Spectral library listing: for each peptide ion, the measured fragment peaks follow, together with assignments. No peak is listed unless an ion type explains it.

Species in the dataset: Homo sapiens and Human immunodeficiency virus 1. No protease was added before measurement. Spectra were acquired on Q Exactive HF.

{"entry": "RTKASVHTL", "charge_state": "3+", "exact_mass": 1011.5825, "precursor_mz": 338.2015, "masses": [72.081,74.060,84.081,86.097,110.071,132.102,233.150,352.198,370.208,386.251,439.277,451.266,457.287,538.298,556.309,643.389,762.436,780.445,863.484,881.495], "heights": [23,49,40,87,56,22,23,18,11,31,14,9,31,22,13,9,9,100,17,16], "assignment": ["Imm-V","Imm-T","Imm-K-NH3","Imm-L/I","Imm-H","y1","y2","y3-H2O","y3","b3","b4-H2O","y4-H2O","b4","y5-H2O","y5","b6","b7-H2O","b7","b8-H2O","b8"]}
Assignment confidence: 99%

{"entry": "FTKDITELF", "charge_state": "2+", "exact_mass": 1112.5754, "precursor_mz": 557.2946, "masses": [84.045,84.081,86.097,102.055,120.082,166.087,201.124,203.104,215.140,221.129,229.119,231.098,244.130,249.124,279.170,344.183,458.263,492.246,605.332,688.369,706.378,817.409,835.420,930.495], "heights": [4,20,100,8,59,66,2,2,2,5,2,5,2,4,17,2,2,6,5,2,3,5,15,3], "assignment": ["Imm-E-H2O","Imm-K-NH3","Imm-L/I","Imm-E","Imm-F","y1","internal-DI-CO","internal-TE-CO","internal-IT","a2","internal-DI","internal-TE","internal-KD","b2","y2","internal-ITE","internal-TKDI","b4","b5","b6-H2O","b6","b7-H2O","b7","b8-H2O"]}
Assignment confidence: 99%